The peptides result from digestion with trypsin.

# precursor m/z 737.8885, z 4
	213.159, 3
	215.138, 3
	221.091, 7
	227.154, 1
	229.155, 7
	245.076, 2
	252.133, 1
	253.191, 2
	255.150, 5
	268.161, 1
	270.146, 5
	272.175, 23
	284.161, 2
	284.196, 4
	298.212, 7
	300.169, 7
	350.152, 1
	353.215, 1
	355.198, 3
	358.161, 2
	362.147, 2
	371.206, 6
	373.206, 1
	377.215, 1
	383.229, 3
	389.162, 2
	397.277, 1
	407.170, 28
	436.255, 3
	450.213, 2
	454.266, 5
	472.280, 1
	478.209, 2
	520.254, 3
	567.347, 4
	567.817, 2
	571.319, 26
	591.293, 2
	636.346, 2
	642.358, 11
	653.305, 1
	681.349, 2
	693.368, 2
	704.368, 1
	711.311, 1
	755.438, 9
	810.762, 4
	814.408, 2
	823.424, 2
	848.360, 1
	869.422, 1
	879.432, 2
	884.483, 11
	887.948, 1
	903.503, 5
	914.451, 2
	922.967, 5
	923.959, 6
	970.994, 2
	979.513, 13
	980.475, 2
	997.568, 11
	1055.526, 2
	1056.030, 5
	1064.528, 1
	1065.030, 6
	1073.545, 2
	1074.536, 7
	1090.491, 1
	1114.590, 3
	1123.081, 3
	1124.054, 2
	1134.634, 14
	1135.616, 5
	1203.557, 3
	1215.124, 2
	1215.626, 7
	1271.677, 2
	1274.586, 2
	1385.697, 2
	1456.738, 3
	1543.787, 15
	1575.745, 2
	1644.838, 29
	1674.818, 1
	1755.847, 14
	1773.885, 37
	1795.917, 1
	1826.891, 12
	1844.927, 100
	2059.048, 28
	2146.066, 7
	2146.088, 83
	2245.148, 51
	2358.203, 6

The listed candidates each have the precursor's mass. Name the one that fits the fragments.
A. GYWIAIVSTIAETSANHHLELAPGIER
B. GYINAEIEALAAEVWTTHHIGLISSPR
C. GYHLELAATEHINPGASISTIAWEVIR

A - GYWIAIVSTIAETSANHHLELAPGIER.

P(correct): 99%
Peak labels:
213.159	int(IV)
215.138	int(TI)
221.091	b2
272.175	int(WI-CO)
284.196	int(AIV)
298.212	int(IAI)
300.169	int(WI)
350.152	int(YW)
371.206	int(WIA)
373.206	int(STIA)
389.162	b3-H2O
397.277	int(IAIV)
407.170	b3
520.254	b4
567.817	y10^2
571.319	y5
591.293	b5
636.346	y11^2
642.358	y6
693.368	y12^2
704.368	b6
755.438	y7
814.408	y15-NH3^2
884.483	y8
914.451	y17-NH3^2
922.967	y17^2
970.994	y18-NH3^2
979.513	y18^2
997.568	y9
1064.528	y20-H2O^2
1065.030	y20-NH3^2
1073.545	y20^2
1123.081	y21^2
1134.634	y10
1215.124	y23^2
1271.677	y11
1543.787	y14
1644.838	y15
1773.885	y16
1826.891	y17-H2O
1844.927	y17
2059.048	y19
2146.088	y20
2245.148	y21
2358.203	y22